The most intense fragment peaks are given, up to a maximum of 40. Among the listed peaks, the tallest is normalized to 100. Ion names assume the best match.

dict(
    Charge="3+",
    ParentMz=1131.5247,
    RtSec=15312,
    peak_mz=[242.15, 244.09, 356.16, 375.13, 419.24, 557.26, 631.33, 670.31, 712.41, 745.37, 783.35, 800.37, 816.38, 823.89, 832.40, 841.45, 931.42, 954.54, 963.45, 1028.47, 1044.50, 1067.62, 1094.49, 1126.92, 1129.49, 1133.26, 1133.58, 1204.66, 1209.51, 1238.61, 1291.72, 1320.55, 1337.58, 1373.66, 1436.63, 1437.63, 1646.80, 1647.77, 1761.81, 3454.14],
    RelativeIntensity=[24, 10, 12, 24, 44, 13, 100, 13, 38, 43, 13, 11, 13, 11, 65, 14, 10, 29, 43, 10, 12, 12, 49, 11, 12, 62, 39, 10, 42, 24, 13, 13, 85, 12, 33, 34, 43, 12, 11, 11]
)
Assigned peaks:
* 419.24 = y3
* 631.33 = y5
* 745.37 = y6
* 832.40 = y7
* 963.45 = y8
* 1094.49 = y9
* 1209.51 = y10
* 1337.58 = y11
* 1436.63 = y12
* 1646.80 = y14
* 823.89 = y14++
* 242.15 = b2
* 800.37 = b7
* 931.42 = b8
* 1044.50 = b9
* 1320.55 = y11-NH3
* 356.16 = b3-NH3
* 783.35 = b7-NH3
* 244.09 = internal EN
* 375.13 = internal MEN
* 1437.63 = y12 13C
Call: QLMSNPEMLSQIMENPLVQDMMSNPDLMR
Reliability: 0.90
Molecular formula: C140H234N38O47S6
Calculated mass: 3391.5413 Da
Precursor error: +3.2 ppm
Explained intensity: 67%
Bonds covered: 14 of 28
Protein match: Ubiquilin-4 (UBQLN4, Q9NRR5)
Residues: 188-216
Order not fixed by the main ion series: Q1-L2, M3-E7, S10-N15, P16-L17, P25-D26, L27-R29

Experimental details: Sampled organism(s): Homo sapiens. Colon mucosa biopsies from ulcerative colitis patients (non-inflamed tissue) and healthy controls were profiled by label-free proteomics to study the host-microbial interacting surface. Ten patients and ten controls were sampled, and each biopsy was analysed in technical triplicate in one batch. The sample: material: colon mucosa biopsy (sigmoid); clinical group: healthy control; method: nanoLC C18, Q Exactive Plus, positive DDA, label-free. Protein digestion was performed with trypsin. Fragmentation by HCD.